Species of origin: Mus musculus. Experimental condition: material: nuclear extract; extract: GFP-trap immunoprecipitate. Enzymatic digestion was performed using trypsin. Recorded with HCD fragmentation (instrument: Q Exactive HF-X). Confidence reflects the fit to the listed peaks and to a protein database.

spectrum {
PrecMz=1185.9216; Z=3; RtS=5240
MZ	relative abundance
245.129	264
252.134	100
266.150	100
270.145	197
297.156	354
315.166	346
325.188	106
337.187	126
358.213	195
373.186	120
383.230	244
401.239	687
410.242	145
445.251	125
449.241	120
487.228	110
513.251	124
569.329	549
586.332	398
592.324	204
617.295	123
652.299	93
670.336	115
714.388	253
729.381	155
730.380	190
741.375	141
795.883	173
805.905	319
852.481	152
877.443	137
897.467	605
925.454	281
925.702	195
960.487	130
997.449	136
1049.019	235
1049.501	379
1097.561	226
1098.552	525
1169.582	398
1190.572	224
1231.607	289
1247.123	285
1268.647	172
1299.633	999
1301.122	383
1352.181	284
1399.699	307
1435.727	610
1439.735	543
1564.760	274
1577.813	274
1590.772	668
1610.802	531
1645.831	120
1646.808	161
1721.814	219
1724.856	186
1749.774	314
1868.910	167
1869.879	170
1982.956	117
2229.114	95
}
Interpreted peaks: 297.156 b3-H2O | 315.166 b3 | 325.188 int PVQ | 410.242 b4-H2O | 617.295 int PVQEY | 670.336 b6-NH3 | 730.380 int PVQEYL | 741.375 b7-NH3 | 795.883 y13++ | 877.443 y7-H2O | 1231.607 y10 | 1299.633 y21++ | 1399.699 y23++ | 1564.760 y26++ | 1590.772 y13 | 1646.808 b28-H2O++ | 1721.814 y14 | 1868.910 y15
Suggested sequence: LNSIMQASLPVQEYLFMPFDQAHKQYETAR
Reliability: 0.90
Mods: none | Formula: C160H243N41O47S2 | Bonds covered: 8 of 29 | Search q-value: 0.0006 | Observed mass: 3554.743 Da